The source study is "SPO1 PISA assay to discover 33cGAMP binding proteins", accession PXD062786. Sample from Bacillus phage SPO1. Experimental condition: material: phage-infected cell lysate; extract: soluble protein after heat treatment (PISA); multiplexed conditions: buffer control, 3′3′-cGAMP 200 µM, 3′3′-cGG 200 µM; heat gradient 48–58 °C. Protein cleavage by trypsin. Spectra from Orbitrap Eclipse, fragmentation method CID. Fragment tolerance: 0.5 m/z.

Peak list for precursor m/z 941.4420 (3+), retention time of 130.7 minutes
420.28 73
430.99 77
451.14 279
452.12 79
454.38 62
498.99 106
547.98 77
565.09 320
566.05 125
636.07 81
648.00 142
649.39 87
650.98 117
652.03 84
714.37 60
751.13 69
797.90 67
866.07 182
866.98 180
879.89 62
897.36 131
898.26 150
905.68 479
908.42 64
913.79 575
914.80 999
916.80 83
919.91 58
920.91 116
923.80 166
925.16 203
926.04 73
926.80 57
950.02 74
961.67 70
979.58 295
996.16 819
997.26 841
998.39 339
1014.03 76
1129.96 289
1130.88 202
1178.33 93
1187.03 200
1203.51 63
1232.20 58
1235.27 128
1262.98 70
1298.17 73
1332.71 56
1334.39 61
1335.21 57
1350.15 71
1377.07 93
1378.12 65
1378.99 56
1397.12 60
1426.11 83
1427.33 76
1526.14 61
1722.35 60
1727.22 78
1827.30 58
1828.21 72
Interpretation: (tmtpro)-GVM(ox)TSEAPGFEGM(diox)FYDDANK(tmtpro) (confidence 85%)
Mods: a TMTpro tag on the N-terminus, oxidation on M3, dioxidation on M13 and a TMTpro tag on K20
Calculated mass: 2821.3072 Da
Mass error: -1.1 ppm
Explained intensity: 33%
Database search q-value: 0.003
Neutral mass: 2821.304 Da
Residues the ladder does not order: G1-S5, P8-F10, E11-F14
Peak assignments:
mz,ion
451.14,y1
565.09,y2
636.07,y3
751.13,y4
866.07,y5
913.79,y13^2
1014.03,y15^2
925.16,b6
996.16,b7
649.39,b10^2
897.36,b14^2
1129.96,b18^2
452.12,y1 iso1
566.05,y2 iso1
926.04,b6 iso1